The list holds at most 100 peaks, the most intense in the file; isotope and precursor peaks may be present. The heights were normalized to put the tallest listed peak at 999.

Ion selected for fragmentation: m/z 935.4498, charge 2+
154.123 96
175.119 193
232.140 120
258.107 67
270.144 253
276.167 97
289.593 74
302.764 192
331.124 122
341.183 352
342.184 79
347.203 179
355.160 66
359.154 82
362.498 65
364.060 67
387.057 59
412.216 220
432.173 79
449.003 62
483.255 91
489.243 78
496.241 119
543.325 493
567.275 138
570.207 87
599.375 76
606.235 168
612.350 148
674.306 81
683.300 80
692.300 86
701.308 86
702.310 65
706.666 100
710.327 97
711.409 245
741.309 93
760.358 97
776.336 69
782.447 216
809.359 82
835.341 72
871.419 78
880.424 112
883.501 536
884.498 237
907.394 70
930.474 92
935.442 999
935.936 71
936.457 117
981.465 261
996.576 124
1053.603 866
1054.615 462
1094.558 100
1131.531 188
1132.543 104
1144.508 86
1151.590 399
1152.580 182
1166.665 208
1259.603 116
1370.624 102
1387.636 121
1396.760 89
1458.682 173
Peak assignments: 175.119 y1 | 258.107 b3-H2O | 276.167 y2 | 331.124 int(TND) | 347.203 y3 | 359.154 b4-H2O | 432.173 int(TTND) | 543.325 y5 | 606.235 b6 | 612.350 y6-H3PO4 | 692.300 y6-H2O | 701.308 b7-H2O | 702.310 b7-H2O isotope | 710.327 y6 | 711.409 y7-H3PO4 | 776.336 b8 | 782.447 y8-H3PO4 | 871.419 b9-H2O | 880.424 y8 | 883.501 y9-H3PO4 | 884.498 y9-H3PO4 isotope | 981.465 y9 | 996.576 y10-H3PO4 | 1053.603 y11-H3PO4 | 1054.615 y11-H3PO4 isotope | 1094.558 y10 | 1151.590 y11
Peptide: SSTTNDIGITAVS[+79.9663]PVATR, high, 99%
PTMs: phosphorylation on S13 | Molecular formula: C74H129N22O32P | Theoretical neutral mass: 1868.8881 Da | Share of listed intensity explained: 50% | Cleavages seen: 10 of 17 | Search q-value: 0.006 | Precursor neutral mass: 1868.885 Da | Residues the ladder does not order: S1-D6, A11-V12, P14-V15

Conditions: The sample originates from Chlamydomonas reinhardtii. Experimental condition: material: cells; extract: N-terminal peptides enriched by strong cation exchange; mix: wild type (light label) and metacaspase mutant (heavy label). Cleaved with trypsin. Recorded with HCD fragmentation (instrument: Q Exactive HF).